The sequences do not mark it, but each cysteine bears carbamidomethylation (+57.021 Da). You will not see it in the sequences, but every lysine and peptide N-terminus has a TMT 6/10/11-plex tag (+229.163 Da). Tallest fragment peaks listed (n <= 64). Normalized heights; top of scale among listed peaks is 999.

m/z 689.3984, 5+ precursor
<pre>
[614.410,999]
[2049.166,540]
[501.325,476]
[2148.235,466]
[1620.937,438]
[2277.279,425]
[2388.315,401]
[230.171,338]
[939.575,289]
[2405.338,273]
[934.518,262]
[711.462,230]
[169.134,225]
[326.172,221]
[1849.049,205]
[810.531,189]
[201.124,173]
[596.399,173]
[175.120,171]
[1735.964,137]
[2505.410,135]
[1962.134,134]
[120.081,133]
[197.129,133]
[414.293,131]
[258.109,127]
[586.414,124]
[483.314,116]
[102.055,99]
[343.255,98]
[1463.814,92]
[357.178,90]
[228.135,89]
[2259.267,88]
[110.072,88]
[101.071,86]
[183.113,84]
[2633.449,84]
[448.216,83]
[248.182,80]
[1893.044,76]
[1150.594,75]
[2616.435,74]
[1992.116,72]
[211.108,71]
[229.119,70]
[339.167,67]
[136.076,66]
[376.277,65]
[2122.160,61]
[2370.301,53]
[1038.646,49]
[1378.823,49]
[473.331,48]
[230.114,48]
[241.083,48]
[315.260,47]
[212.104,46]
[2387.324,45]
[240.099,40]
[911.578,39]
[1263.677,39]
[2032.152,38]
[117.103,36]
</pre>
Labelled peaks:
175.120 y1 +R
448.216 y4 +SGE
934.518 y6 +KE
1150.594 y8 +TD
1263.677 y9 +I
1620.937 y10 +K
1735.964 y11 +D
1849.049 y12 +L
1962.134 y13 +L
2049.166 y14 +S
2148.235 y15 +V
2277.279 y16 +E
2405.338 y17 +Q
2633.449 y19 +EV
343.255 b1 +I
414.293 b2 +A
501.325 b3 +S
614.410 b4 +L
711.462 b5 +P
810.531 b6 +V
939.575 b7 +E
1038.646 b8 +V
2032.152 y14-NH3
2259.267 y16-H2O
2387.324 y17-H2O
2388.315 y17-NH3
2616.435 y19-NH3
483.314 b3-H2O
596.399 b4-H2O
315.260 a1
473.331 a3
586.414 a4
911.578 a7
169.134 internal-PV-CO
183.113 internal-SL-H2O
197.129 internal-PV
201.124 internal-SL
211.108 internal-VE-H2O
228.135 internal-VQ
229.119 internal-VE
230.114 internal-QE-CO
240.099 internal-QE-H2O
258.109 internal-QE
326.172 internal-PVE
339.167 internal-EVQ-H2O
357.178 internal-EVQ
101.071 imm Q
102.055 imm E
230.171 tag ion
Candidates, best first:
* IASLPVEVQEVSLLDKITDKESGER, 99%
Chemical formula: C143[13C]12H263N34[15N]3O49; Explained intensity: 89%; From protein: Regulation of nuclear pre-mRNA domain-containing protein 1A (RPRD1A, Q96P16); Measured neutral mass: 3441.956 Da

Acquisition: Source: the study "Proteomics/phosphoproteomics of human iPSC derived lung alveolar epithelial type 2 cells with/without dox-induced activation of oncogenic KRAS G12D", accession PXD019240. The biological source of the sample is Homo sapiens. The digesting enzyme was trypsin. Measured on Q Exactive HF-X. Fragment peaks have been charge-reduced to 1+ wherever their charge could be determined.